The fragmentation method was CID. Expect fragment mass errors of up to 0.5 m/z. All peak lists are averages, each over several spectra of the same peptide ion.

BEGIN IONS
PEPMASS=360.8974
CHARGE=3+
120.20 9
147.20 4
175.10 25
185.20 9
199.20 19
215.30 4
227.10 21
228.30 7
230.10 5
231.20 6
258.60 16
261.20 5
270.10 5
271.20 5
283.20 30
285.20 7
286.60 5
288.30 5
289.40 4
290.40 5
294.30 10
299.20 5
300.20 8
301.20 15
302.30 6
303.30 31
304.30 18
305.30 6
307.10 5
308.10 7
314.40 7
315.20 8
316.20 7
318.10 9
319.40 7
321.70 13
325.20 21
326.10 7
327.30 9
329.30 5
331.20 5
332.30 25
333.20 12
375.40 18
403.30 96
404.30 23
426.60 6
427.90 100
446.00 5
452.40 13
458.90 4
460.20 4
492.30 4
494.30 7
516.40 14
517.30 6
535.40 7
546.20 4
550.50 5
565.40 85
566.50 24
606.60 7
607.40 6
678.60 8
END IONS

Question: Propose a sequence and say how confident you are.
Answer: ILPQLLAGQK, 0.99

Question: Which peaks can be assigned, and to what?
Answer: y1 (147.20) | a2 (199.20) | y5++ (258.60) | b5++ (283.20) | y3 (332.30) | b7++ (375.40) | y4 (403.30) | y4 M+1 (404.30) | y8++ (427.90) | b4 (452.40) | y5 (516.40) | y5 M+1 (517.30) | b5 (565.40) | b5 M+1 (566.50) | b6 (678.60)

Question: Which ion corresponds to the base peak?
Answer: Ion y8++ is the peak at m/z 427.90: the last 8 residues (PQLLAGQK), charge 2+.

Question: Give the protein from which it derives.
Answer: Altronate oxidoreductase (uxaB, P0A6L7), residues 371 to 380.

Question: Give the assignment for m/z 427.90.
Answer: The signal at m/z 427.90 is annotated y8++: the last 8 residues (PQLLAGQK), charge 2+.

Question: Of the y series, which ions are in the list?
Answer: y1, y3, y4, y5 and y8.